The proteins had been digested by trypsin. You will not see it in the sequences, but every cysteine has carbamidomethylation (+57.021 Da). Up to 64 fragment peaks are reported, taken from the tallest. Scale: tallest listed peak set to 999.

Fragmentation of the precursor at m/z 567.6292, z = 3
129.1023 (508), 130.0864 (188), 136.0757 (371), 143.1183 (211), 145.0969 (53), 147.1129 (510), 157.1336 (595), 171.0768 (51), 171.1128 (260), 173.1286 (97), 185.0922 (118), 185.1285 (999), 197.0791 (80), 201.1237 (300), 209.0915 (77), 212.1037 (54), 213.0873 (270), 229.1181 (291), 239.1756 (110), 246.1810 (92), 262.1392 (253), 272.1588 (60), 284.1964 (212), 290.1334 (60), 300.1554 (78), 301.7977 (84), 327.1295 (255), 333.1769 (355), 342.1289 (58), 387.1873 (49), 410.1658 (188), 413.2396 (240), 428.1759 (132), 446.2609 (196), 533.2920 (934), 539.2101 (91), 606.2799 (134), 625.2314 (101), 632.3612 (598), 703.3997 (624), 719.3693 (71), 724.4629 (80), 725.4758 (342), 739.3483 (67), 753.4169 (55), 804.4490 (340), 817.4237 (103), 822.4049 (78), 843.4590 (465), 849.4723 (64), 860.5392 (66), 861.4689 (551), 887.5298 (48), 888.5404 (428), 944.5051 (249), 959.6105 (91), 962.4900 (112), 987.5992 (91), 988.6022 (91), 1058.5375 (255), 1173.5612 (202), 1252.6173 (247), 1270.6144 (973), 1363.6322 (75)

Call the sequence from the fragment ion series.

The uncharged mass of the precursor at m/z 567.6292 (3+) is 1699.866 Da.

The y ions, taken from the C-terminus, build up from water plus a proton (19.018):
y1 147.1129: +128.0951 = K
y2 262.1392: +115.0263 = D
y3 333.1769: +71.0377 = A
y4 446.2609: +113.0840 = L/I
y5 533.2920: +87.0311 = S
y6 632.3612: +99.0692 = V
y7 703.3997: +71.0385 = A
y8 804.4490: +101.0493 = T
y9 861.4689: +57.0199 = G
Last y ion to MH+: 839.40 = residues left unassigned

We read the b series from the N-terminus, starting from a proton (1.007):
b2 185.1285: +184.1212 = a gap that could be A + L/I
b3 284.1964: +99.0679 = V
b4 413.2396: +129.0432 = E

Across the two ladders, b 413.2396 to the complement of y 861.4689: 427.17 = residues left unassigned

Result: (184.1212 Da)VE(427.17 Da)GTAVSLADK, incomplete where a mass is shown. Mass does not tell L from I, so L stands for either.

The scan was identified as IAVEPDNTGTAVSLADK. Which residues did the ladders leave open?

184.1212: IA, 184.121 by calculation
427.17: PDNT, 427.170 by calculation
The whole peptide comes to 1699.863 Da, against 1699.866 measured.

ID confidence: confident
Fragment assignments: y1 = 147.1129 | y2 = 262.1392 | y3 = 333.1769 | y4 = 446.2609 | y5 = 533.2920 | y6 = 632.3612 | y7 = 703.3997 | y8 = 804.4490 | y9 = 861.4689 | b2 = 185.1285 | b3 = 284.1964 | b4 = 413.2396 | y1-H2O = 129.1023 | y1-NH3 = 130.0864 | y9-H2O = 843.4590 | y10-H2O = 944.5051 | b8-H2O = 822.4049 | a2 = 157.1336 | internal AV-CO = 143.1183 | internal AV = 171.1128 | internal SL-CO = 173.1286 | internal PD-CO = 185.0922 | internal SL = 201.1237 | internal PD = 213.0873 | internal VE = 229.1181 | internal TAV = 272.1588 | internal AVE = 300.1554 | internal PDN = 327.1295 | internal EPD = 342.1289 | internal SLAD = 387.1873 | internal PDNT = 428.1759